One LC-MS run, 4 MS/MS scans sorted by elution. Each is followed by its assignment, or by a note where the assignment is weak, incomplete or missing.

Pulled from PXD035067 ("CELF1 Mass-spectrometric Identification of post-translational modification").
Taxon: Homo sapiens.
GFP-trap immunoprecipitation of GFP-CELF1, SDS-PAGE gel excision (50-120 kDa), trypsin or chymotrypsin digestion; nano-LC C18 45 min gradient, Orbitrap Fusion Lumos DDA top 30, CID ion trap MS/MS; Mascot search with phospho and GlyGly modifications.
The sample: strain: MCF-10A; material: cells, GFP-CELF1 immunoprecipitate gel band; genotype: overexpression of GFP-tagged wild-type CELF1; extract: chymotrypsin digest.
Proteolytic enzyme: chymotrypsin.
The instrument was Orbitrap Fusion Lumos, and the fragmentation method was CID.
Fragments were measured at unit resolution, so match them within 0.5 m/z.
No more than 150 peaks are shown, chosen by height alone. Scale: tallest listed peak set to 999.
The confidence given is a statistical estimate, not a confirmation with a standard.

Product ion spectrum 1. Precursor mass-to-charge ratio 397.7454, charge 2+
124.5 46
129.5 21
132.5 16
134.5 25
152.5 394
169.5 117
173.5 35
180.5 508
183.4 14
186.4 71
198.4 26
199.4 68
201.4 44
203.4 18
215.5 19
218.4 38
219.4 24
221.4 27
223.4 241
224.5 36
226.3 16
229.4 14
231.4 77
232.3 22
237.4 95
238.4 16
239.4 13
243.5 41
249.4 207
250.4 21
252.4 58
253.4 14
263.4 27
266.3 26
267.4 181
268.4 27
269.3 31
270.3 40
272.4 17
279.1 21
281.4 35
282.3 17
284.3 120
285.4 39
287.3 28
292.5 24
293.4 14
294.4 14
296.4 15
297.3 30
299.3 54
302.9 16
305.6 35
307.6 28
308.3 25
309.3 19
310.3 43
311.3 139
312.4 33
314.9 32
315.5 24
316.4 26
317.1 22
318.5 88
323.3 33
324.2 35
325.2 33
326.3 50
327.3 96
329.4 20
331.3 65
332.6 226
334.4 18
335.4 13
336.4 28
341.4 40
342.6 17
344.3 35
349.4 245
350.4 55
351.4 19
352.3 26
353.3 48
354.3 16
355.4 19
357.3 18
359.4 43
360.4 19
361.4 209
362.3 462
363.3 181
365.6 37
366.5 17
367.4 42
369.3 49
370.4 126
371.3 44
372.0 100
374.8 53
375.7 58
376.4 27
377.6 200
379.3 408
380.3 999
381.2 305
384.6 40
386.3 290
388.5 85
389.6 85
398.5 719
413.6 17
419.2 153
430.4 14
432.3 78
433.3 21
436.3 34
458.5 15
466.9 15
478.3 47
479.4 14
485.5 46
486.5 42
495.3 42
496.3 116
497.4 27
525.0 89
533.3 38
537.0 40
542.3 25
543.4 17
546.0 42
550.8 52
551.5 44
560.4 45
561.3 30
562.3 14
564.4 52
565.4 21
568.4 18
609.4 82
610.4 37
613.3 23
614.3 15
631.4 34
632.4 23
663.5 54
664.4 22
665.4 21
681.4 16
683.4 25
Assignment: GQLHKVL
Chance of being right: 0.80
Next best: none
Neutral mass: 793.476 Da
Explained peaks: 419.2 (b4-NH3) | 436.3 (b4) | 496.3 (y4) | 497.4 (y4 M+1) | 564.4 (b5) | 565.4 (b5 M+1) | 609.4 (y5) | 610.4 (y5 M+1) | 663.5 (b6) | 664.4 (b6 M+1)

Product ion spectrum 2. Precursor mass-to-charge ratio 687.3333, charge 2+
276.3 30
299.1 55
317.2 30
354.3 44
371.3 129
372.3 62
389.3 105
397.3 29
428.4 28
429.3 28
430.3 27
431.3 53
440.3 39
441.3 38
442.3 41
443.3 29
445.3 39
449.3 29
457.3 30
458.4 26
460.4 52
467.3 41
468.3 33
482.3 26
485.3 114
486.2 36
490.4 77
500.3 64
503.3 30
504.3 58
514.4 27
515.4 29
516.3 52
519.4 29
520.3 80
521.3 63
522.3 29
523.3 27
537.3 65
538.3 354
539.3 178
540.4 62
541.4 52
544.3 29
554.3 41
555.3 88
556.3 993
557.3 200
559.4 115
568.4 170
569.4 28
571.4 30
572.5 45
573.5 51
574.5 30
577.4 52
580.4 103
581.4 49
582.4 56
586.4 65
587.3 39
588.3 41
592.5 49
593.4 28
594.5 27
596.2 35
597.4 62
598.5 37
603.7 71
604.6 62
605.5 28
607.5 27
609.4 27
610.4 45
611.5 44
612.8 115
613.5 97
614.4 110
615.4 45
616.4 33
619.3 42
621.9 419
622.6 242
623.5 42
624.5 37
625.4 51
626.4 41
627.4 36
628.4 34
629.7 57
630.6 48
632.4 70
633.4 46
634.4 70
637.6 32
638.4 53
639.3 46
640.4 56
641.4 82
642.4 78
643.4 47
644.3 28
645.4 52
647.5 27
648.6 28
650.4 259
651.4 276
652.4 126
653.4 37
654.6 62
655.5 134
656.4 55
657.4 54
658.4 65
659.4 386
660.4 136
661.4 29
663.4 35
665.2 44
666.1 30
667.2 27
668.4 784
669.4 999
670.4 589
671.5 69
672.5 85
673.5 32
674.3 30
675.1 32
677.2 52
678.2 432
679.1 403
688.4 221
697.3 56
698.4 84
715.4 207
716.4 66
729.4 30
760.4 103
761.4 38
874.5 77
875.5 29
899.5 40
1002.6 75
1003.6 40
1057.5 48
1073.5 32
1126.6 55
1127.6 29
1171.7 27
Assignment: AASAAQNTPSGTNAL
Chance of being right: 0.90
Next best: none
Mods: none
Error: -4.5 ppm
Source protein: CUGBP Elav-like family member 1 (CELF1, Q92879)
Residues: 270-284
Organism: Homo sapiens
Neutral mass: 1372.652 Da
Peptide ends: one end was not made by the enzyme
Explained peaks: 317.2 (y3) | 354.3 (b5-H2O) | 482.3 (b6-H2O) | 500.3 (b6) | 614.4 (b7) | 615.4 (b7 M+1) | 641.4 (y7-H2O) | 659.4 (y7) | 660.4 (y7 M+1) | 678.2 (parent-H2O^2) | 697.3 (b8-H2O) | 698.4 (b8-NH3) | 715.4 (b8) | 716.4 (b8 M+1) | 760.4 (y8) | 761.4 (y8 M+1) | 874.5 (y9) | 875.5 (y9 M+1) | 899.5 (b10) | 1002.6 (y10) | 1003.6 (y10 M+1) | 1057.5 (b12) | 1073.5 (y11) | 1171.7 (b13)

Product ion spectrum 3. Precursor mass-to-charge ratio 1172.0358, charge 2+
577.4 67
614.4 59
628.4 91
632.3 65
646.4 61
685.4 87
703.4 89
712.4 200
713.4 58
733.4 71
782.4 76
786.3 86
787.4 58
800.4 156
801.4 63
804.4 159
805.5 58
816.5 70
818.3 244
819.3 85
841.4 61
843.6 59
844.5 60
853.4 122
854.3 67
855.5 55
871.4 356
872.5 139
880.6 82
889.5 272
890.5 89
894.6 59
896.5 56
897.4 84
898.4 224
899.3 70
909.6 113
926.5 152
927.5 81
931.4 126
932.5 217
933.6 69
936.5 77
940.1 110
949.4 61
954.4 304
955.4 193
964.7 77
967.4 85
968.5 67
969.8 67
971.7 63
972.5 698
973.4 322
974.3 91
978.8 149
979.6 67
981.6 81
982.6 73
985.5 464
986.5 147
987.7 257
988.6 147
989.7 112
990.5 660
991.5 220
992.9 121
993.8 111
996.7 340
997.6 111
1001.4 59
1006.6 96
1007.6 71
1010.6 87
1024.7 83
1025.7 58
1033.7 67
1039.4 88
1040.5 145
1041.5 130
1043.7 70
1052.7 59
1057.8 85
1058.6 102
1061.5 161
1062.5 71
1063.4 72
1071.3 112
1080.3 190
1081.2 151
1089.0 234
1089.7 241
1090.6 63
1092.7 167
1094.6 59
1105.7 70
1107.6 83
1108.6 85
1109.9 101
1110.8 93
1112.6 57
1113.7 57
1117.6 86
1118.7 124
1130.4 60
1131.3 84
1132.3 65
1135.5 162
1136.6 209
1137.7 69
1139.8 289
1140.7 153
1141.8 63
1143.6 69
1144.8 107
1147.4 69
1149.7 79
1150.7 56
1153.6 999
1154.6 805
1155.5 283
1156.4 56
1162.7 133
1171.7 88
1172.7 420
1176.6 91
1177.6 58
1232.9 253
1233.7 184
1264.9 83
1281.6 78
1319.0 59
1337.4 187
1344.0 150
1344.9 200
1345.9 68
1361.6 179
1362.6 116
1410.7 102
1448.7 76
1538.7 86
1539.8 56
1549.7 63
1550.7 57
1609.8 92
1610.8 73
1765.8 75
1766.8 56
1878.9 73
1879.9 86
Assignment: LNKM(+15.99)TEAQEDGQSTSELIGQF picked at isotope +1
Chance of being right: 0.99
Next best: none
Mods: oxidation on M4
Source protein: Endoplasmin (HSP90B1, P14625)
Residues: 175-195
Organism: Homo sapiens
Neutral mass: 2342.057 Da (M+1 peak)
Explained peaks: 577.4 (y5) | 733.4 (b6) | 786.3 (b7-H2O) | 804.4 (b7) | 805.5 (b7 M+1) | 894.6 (y8) | 932.5 (b8) | 933.6 (b8 M+1) | 981.6 (y9) | 996.7 (b18^2) | 1061.5 (b9) | 1062.5 (b9 M+1) | 1162.7 (parent-H2O^2) | 1176.6 (b10) | 1177.6 (b10 M+1) | 1281.6 (y12) | 1361.6 (b12) | 1362.6 (b12 M+1) | 1410.7 (y13) | 1448.7 (b13) | 1538.7 (y14) | 1539.8 (y14 M+1) | 1549.7 (b14) | 1550.7 (b14 M+1) | 1609.8 (y15) | 1610.8 (y15 M+1) | 1765.8 (b16) | 1766.8 (b16 M+1) | 1878.9 (b17) | 1879.9 (b17 M+1)

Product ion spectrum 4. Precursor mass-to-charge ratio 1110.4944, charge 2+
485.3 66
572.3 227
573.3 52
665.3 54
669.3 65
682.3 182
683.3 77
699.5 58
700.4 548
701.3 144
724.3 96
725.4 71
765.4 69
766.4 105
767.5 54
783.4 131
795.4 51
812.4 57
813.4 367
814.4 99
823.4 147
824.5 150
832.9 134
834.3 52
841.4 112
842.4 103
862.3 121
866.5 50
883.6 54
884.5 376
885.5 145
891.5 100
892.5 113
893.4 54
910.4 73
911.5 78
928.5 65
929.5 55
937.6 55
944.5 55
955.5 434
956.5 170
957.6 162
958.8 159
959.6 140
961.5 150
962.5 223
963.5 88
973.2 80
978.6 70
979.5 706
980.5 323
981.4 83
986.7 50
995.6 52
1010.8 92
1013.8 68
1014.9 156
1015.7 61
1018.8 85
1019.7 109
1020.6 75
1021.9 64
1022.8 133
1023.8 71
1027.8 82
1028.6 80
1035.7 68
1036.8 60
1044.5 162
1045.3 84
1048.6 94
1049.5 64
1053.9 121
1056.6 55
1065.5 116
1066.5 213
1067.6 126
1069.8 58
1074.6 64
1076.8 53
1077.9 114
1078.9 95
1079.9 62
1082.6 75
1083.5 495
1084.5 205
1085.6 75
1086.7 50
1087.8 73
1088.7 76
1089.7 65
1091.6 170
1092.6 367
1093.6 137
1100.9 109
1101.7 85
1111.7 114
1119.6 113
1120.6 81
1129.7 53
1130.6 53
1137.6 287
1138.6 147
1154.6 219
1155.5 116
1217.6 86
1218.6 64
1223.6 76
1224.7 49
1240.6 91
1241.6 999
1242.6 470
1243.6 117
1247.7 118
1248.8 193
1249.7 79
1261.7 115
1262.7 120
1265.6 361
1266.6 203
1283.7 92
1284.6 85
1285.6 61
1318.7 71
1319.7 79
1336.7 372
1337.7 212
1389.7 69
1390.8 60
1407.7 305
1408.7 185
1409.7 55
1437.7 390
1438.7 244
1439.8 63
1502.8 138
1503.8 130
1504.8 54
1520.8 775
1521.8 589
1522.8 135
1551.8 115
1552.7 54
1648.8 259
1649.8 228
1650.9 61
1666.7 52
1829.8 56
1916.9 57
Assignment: GFVSYDNPVSAQAAIQSM(+15.99)N(+0.98)GF
Chance of being right: 0.95
Next best: none
Mods: oxidation on M18 and deamidation on N19
Error: -4.4 ppm
Source protein: CUGBP Elav-like family member 1 (CELF1, Q92879)
Residues: 445-465
Organism: Homo sapiens
Neutral mass: 2218.974 Da
Explained peaks: 485.3 (y4) | 572.3 (y5) | 573.3 (y5 M+1) | 669.3 (b6) | 682.3 (y6-H2O) | 700.4 (y6) | 701.3 (y6 M+1) | 765.4 (b7-H2O) | 766.4 (b7-NH3) | 767.5 (b7-NH3 M+1) | 783.4 (b7) | 795.4 (y7-H2O) | 813.4 (y7) | 814.4 (y7 M+1) | 866.5 (y8-H2O) | 884.5 (y8) | 885.5 (y8 M+1) | 955.5 (y9) | 956.5 (y9 M+1) | 961.5 (b9-H2O) | 962.5 (b9-NH3) | 963.5 (b9-NH3 M+1) | 979.5 (b9) | 980.5 (b9 M+1) | 1048.6 (b10-H2O) | 1065.5 (y10-H2O) | 1066.5 (b10) | 1067.6 (b10 M+1) | 1083.5 (y10) | 1084.5 (y10 M+1) | 1119.6 (b11-H2O) | 1137.6 (b11) | 1138.6 (b11 M+1) | 1154.6 (y11) | 1155.5 (y11 M+1) | 1223.6 (y12-H2O) | 1241.6 (y12) | 1242.6 (y12 M+1) | 1247.7 (b12-H2O) | 1265.6 (b12) | 1266.6 (b12 M+1) | 1318.7 (b13-H2O) | 1319.7 (b13-NH3) | 1336.7 (b13) | 1337.7 (b13 M+1) | 1389.7 (b14-H2O) | 1407.7 (b14) | 1408.7 (b14 M+1) | 1437.7 (y14) | 1438.7 (y14 M+1) | 1502.8 (b15-H2O) | 1520.8 (b15) | 1521.8 (b15 M+1) | 1551.8 (y15) | 1552.7 (y15 M+1) | 1648.8 (b16) | 1649.8 (b16 M+1) | 1666.7 (y16) | 1829.8 (y17) | 1916.9 (y18)